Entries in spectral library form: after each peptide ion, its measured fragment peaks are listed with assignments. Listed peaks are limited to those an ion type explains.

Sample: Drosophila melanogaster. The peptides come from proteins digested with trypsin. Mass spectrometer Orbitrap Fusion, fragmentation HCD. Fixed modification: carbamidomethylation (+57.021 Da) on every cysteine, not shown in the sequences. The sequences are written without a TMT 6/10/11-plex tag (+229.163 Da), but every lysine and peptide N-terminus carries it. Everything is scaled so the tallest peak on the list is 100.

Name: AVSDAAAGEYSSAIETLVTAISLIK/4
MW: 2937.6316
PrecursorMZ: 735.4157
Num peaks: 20
136.076 88 Y immonium
185.128 11 AI internal
187.071 20 DA internal
215.139 15 TL internal
230.170 50 cleaved tag
376.275 73 y1
400.276 14 b2
489.359 100 y2
602.334 47 b4
602.444 31 y3
671.469 12 y4-H2O
673.371 76 b5
689.473 72 y4
744.408 91 b6
802.557 17 y5
815.445 41 b7
872.465 33 b8
873.595 22 y6
974.646 22 y7
1001.509 45 b9
Assignment confidence: 99%

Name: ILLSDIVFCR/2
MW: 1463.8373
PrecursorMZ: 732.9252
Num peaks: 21
112.087 11 R-NH3 immonium
120.081 42 F immonium
158.092 9 y1-NH3
175.119 19 y1
230.170 100 cleaved tag
315.259 36 a1
316.150 9 LSD internal
318.123 22 y2-NH3
335.148 8 y2
343.253 41 b1
456.339 29 b2
465.192 14 y3-NH3
569.425 9 b3
656.452 11 b4
694.370 71 y5
771.482 75 b5
884.567 23 b6
896.430 22 y7
983.632 12 b7
1009.512 19 y8
1122.594 42 y9
Assignment confidence: 99%

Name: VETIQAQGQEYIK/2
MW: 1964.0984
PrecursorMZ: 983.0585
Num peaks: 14
230.170 100 cleaved tag
301.244 23 a1
329.238 25 b1
376.275 47 y1
430.286 15 a2
458.282 25 b2
489.360 14 y2
559.327 51 b3
672.414 20 b4
800.473 27 b5
871.508 21 b6
966.548 25 y6
1094.600 20 y7
1166.642 23 b9-H2O
Assignment confidence: 99%